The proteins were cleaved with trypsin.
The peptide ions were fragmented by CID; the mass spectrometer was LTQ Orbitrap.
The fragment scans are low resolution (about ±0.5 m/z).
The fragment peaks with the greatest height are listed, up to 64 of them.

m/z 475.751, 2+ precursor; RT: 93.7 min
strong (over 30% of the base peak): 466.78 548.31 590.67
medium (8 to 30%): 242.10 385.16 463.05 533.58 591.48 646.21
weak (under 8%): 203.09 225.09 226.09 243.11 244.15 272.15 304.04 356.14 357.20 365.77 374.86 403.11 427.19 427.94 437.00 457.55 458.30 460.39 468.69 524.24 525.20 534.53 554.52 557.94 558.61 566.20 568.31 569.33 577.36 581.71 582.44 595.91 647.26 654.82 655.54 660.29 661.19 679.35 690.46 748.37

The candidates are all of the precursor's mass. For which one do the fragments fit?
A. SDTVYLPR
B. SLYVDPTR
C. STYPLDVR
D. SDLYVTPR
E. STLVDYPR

A, that is, SDTVYLPR.

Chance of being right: 95%
Labelled peaks: 466.78 (precursor-H2O 2+), 548.31 (y4), 385.16 (y3), 403.11 (b4), 272.15 (y2), 566.20 (b5), 679.35 (b6)